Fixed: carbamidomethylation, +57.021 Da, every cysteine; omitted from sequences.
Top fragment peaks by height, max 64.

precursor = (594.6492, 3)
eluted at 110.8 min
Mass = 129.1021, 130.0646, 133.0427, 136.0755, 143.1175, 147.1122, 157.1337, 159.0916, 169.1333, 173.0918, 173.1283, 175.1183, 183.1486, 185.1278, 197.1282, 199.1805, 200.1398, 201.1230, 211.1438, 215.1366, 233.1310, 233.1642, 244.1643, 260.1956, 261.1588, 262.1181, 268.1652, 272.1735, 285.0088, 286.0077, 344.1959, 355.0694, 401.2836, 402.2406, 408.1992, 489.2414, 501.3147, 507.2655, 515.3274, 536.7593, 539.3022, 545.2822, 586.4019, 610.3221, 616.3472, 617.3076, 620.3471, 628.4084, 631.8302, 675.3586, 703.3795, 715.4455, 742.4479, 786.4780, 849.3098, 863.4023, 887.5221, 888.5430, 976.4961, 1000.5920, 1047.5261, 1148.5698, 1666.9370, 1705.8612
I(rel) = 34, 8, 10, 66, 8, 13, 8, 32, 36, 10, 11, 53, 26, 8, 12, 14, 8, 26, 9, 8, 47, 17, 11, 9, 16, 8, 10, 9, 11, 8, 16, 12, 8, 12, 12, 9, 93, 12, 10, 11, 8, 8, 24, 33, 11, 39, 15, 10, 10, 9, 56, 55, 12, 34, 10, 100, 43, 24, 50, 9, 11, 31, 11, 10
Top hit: M[Oxidation]LFLLTALCSDTRPK [99%]
Mods: oxidation on M1
Chemical formula: C78H132N20O23S2
Calculated mass: 1780.9216 Da
Precursor mass error: +2.4 ppm
Matched intensity: 38%
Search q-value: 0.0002
Protein: Synembryn-A (MEDL_45768, A0A8S3TNJ0)
Position in protein: 176-190
Organism: Mytilus edulis
Stretches of unproven order: M1-F3, T12-R13
Fragment ions: 129.1021 y1-H2O | 133.0427 imm(C(cam)) | 147.1122 y1 | 197.1282 b2-CH4SO | 233.1310 a2 | 244.1643 y2 | 344.1959 b3-CH4SO | 408.1992 b3 | 501.3147 y4 | 616.3472 y5 | 703.3795 y6 | 742.4479 b7-CH4SO | 863.4023 y7 | 976.4961 y8 | 1047.5261 y9 | 1148.5698 y10

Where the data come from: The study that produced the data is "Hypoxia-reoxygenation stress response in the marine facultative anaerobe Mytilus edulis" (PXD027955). The sample was taken from Mytilus edulis. Conditions of this sample: material: digestive gland mitochondria; extract: phosphoprotein enrichment; treatment: hypoxia-reoxygenation (10 min anoxia, 15 min reoxygenation). Proteolysis was carried out with trypsin. These spectra were measured on Q Exactive.